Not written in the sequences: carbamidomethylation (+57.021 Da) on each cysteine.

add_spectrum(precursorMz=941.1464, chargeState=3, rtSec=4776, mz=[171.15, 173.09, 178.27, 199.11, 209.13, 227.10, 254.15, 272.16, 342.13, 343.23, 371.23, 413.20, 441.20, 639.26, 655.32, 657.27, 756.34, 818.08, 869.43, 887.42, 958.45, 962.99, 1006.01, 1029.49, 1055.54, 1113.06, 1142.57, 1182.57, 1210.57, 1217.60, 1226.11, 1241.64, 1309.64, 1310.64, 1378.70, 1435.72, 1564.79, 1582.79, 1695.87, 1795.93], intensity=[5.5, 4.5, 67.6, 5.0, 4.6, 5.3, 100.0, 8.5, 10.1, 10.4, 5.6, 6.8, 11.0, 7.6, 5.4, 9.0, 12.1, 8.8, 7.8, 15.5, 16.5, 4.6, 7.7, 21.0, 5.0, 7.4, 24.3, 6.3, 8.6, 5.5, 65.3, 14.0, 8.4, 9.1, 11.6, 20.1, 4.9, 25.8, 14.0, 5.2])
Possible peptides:
1. ATVVPEDVSEVIFGHVLAAGCGQNPVR (prob. 99%)
Modified residues: only the fixed ones
Molecular formula: C123H197N35O39S
Precursor error: -1.9 ppm
Cleavages seen: 16 of 26
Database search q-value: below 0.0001
Precursor neutral mass: 2820.417 Da
Marked peaks:
254.15,b3-H2O
1226.11,b24^2+
1582.79,y15
1142.57,y11
1029.49,y10
1435.72,y14
958.45,y9
887.42,y8
1695.87,y16
1241.64,y12
1378.70,y13
441.20,int. VPED
343.23,a4
342.13,int. PED
657.27,int. PEDVSE
272.16,b3
1006.01,y19^2+
1113.06,y21^2+
371.23,b4
1217.60,b24-NH3^2+
227.10,int. PE
1055.54,y20^2+
199.11,int. PE-CO
173.09,b2

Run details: Sample conditions: organism: Papio (baboon). The protease here was trypsin. Tandem mass spectra were obtained on Orbitrap Fusion Lumos by means of HCD fragmentation.